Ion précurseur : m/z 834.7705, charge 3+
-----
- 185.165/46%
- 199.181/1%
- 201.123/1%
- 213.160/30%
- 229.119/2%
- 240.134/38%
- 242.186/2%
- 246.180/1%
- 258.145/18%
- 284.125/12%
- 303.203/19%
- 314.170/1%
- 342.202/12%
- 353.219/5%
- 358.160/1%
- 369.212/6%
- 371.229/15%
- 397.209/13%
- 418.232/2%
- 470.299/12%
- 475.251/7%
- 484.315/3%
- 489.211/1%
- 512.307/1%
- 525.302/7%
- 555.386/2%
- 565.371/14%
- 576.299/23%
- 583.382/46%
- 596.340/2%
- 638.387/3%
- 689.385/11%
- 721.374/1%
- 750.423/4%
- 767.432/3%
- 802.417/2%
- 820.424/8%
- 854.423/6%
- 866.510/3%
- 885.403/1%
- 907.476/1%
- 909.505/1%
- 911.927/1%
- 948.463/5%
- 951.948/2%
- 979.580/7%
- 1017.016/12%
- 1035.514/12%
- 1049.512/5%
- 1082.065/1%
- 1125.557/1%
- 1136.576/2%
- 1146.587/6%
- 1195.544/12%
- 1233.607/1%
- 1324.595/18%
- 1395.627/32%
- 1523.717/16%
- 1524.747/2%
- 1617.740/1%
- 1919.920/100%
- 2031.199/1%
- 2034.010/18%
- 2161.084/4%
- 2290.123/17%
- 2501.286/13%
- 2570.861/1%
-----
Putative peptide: VIEKLPDALKAEC[Carbamidomethyl]SQMITGDGVK
Est. probability: 99%
Elemental formula: C107H184N28O36S2 | Calculated monoisotopic mass: 2501.2869 Da | Backbone bonds with an ion: 19 of 22 | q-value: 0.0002 | Species: Nitrososphaera viennensis | Observed mass: 2501.290 Da | Order taken from the database: V1-I2, S14-Q15, V22-K23
Peaks accounted for: 246.180 [y2 +VK], 303.203 [y3 +G], 418.232 [y4 +D], 475.251 [y5 +G], 576.299 [y6 +T], 689.385 [y7 +I], 820.424 [y8 +M], 1035.514 [y10 +SQ], 1195.544 [y11 +C[Carbamidomethyl]], 1324.595 [y12 +E], 1395.627 [y13 +A], 1523.717 [y14 +K], 854.423 [y16^2+ +AL], 911.927 [y17^2+ +D], 1919.920 [y18 +P], 1017.016 [y19^2+ +L], 2161.084 [y20 +K], 2290.123 [y21 +E], 213.160 [b2 +VI], 342.202 [b3 +E], 470.299 [b4 +K], 583.382 [b5 +L], 866.510 [b8 +PDA], 979.580 [b9 +L], 802.417 [y8-18], 951.948 [y18-17^2+], 1136.576 [y21-18^2+], 565.371 [b5-18], 185.165 [a2], 555.386 [a5], 240.134 [int(EK-18)], 242.186 [int(KL)], 258.145 [int(EK)], 284.125 [int(PDA)], 353.219 [int(IEK-18)], 371.229 [int(IEK)], 397.209 [int(LPDA)], 484.315 [int(IEKL)], 489.211 [int(KAEC[Carbamidomethyl])], 525.302 [int(PDALK)], 596.340 [int(PDALKA)]

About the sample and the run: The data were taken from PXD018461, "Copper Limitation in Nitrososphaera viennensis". In terms of species, the sample is from Nitrososphaera viennensis EN76. Sample conditions: strain: EN76; material: cells; treatment: copper limitation (TETA chelator); time: 13 days; extract: TRIzol protein extract. Protein cleavage by trypsin. The mass spectrometer used for acquisition was Q Exactive Plus. Fragment peaks have been charge-reduced to 1+ wherever their charge could be determined.